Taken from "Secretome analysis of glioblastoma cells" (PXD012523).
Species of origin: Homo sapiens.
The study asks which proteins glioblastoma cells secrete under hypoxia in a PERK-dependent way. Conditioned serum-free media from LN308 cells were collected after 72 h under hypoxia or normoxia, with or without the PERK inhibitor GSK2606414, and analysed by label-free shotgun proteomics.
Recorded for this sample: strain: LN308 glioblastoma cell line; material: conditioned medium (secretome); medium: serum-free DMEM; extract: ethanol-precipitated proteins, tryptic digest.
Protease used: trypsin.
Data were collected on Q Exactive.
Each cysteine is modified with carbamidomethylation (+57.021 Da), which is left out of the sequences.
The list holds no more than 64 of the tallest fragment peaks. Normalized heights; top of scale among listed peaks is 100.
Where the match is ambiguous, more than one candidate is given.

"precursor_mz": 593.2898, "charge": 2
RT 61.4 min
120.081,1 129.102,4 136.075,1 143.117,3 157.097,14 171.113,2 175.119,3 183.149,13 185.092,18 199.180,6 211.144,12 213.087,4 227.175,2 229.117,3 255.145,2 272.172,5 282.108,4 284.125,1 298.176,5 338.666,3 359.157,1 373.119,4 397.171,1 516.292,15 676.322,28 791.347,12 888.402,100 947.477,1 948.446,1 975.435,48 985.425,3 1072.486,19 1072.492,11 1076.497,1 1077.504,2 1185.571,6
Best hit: LPSPDCPFPR
Confidence: 99%
Mods: only the fixed ones
Monoisotopic mass: 1184.5648 Da
Precursor error: +0.2 ppm
Share of listed intensity explained: 87%
Cleavages seen: 8 of 9
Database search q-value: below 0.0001
Source protein: CCN family member 2 (CCN2, P29279)
Neutral mass: 1184.565 Da
Explained peaks: 120.081 = F immonium, 157.097 = internal PS-CO, 175.119 = y1, 183.149 = a2, 185.092 = internal PS, 211.144 = b2, 213.087 = internal PD, 255.145 = y2-NH3, 272.172 = y2, 298.176 = b3, 338.666 = y5^2, 373.119 = internal PDC, 397.171 = internal PSPD, 516.292 = y4, 676.322 = y5, 791.347 = y6, 888.402 = y7, 975.435 = y8, 1072.486 = y9, 1185.571 = prec